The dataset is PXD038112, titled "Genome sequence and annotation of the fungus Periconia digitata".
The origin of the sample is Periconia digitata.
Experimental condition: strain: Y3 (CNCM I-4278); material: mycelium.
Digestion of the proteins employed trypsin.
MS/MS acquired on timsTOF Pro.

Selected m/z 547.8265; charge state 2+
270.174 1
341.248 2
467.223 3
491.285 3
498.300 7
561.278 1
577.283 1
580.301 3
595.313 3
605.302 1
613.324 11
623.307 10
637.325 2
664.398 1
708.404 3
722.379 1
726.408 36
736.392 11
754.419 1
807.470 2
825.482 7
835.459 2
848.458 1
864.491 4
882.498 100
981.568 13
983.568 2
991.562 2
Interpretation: LVGVLDTHLK
Confidence: secure
Modified residues: none
Elemental formula: C50H87N13O14
Calculated mass: 1093.6495 Da
Precursor mass error: -10.1 ppm
Source protein: Glutathione S-transferase II (PDIGIT_LOCUS14204, A0A9W4XWK6)
Protein positions: 192-201
Organism: Periconia digitata
Neutral mass: 1093.638 Da
Order not fixed by the main ion series: T7-H8, L9-K10
Assigned peaks:
  498.30 y4
  613.32 y5
  726.41 y6
  825.48 y7
  882.50 y8
  981.57 y9
  491.29 y9++
  835.46 b8
  595.31 y5-H2O
  708.40 y6-H2O
  807.47 y7-H2O
  864.49 y8-H2O
  467.22 int(LDTH)